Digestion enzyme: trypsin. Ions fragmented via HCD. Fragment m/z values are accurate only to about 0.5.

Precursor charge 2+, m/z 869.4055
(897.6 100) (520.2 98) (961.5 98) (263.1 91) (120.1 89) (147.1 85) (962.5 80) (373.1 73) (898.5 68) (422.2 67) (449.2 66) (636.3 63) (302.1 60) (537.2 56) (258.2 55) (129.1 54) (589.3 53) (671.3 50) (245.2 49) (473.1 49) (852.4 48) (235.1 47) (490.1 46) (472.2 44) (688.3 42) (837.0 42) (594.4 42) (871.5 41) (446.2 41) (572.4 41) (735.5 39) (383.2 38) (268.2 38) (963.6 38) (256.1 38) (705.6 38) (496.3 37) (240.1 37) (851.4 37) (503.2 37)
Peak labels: {"129.1": "y1-18", "147.1": "y1", "235.1": "a2", "263.1": "b2", "422.2": "y3", "449.2": "b4", "537.2": "y4", "636.3": "y5", "688.3": "b7-18", "735.5": "y6", "961.5": "y8"}
Putative IDs:
1. FDEGVASAPEVVDM(+15.99)QK (prob. 0.99)
Chemical formula: C74H116N18O28S
Mass error: +2.1 ppm
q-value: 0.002
Observed mass: 1736.796 Da